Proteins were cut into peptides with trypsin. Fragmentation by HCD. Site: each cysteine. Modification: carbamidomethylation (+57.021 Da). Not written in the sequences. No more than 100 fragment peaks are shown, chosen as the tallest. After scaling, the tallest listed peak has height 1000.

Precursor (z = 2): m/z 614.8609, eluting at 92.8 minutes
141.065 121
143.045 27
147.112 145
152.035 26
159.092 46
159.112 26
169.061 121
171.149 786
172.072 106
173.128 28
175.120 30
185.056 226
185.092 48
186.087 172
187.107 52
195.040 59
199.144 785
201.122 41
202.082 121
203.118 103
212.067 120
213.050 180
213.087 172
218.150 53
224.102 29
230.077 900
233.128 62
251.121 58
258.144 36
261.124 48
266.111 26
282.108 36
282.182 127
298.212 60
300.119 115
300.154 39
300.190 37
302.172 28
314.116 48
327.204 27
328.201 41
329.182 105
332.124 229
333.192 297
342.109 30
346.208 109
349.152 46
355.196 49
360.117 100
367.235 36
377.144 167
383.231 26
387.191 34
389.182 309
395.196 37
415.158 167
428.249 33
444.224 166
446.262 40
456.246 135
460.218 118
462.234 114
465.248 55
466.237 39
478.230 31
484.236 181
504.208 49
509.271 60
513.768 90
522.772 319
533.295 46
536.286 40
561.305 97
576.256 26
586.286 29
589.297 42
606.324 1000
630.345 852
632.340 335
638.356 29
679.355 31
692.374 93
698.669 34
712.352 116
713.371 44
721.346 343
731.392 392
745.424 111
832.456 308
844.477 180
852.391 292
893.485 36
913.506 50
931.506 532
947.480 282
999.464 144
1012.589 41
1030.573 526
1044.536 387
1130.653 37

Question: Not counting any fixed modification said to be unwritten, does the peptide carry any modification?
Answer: No, none to report.

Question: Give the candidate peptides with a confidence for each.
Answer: VVVSLTPSGLEK
ID confidence: almost certain, 99%

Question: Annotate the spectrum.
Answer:
147.11 y1
446.26 y4
533.30 y5
630.35 y6
731.39 y7
844.48 y8
931.51 y9
1030.57 y10
199.14 b2
298.21 b3
258.14 y2-H2O
428.25 y4-H2O
367.24 b4-H2O
171.15 a2
282.18 int. VSL-H2O
300.15 int. GLE
300.19 int. VSL
302.17 int. SLT
355.20 int. PSGL
484.24 int. PSGLE
Apparently also in the isolation window: DNFMDPYQAK (2+, m/z 614.77): y2 218.15, b2 230.08, y3 346.21, b3 377.14, y4 509.27, y5 606.32, y6 721.35, y7 852.39, y8 999.46